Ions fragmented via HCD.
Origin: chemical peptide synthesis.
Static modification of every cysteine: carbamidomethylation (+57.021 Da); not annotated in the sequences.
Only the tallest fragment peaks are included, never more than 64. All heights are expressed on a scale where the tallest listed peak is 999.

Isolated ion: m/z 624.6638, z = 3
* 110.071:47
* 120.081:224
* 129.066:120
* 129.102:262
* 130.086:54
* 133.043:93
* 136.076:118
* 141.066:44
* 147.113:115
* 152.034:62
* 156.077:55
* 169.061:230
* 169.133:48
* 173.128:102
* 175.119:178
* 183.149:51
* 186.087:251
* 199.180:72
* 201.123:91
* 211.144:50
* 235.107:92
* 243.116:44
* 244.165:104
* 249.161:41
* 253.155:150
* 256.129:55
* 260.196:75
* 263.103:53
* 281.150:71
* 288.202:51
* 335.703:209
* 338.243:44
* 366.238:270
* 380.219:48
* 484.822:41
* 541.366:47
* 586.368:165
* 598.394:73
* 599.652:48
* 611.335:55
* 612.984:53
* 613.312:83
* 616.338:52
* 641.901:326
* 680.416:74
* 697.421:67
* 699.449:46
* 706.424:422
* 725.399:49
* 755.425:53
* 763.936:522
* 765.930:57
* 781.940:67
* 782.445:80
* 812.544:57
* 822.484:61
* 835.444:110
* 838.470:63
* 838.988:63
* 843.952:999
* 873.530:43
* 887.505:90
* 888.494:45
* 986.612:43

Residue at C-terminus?
Arginine, symbol R.

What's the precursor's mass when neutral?
Result 1870.970 Da; calc: (m/z − 1.00728) × 3.

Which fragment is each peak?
{"y1 +R": 175.119, "y2 +L": 288.202, "y5 +GQL": 586.368, "y6 +L": 699.449, "y8^2 +RL": 484.822, "y9^2 +L": 541.366, "y11^2 +SN": 641.901, "y12^2 +E": 706.424, "y13^2 +D": 763.936, "y14^2 +C": 843.952, "b2 +GQ": 186.087, "y12-H2O^2": 697.421, "y13-NH3^2": 755.425, "y14-NH3^2": 835.444, "b2-NH3": 169.061, "imm(C(cam))": 133.043}

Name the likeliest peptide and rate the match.
GQCDESNLRLLGQLLR, 99%

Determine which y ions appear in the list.
y1, y2, y5, y6, y8, y9, y11, y12, y13 and y14.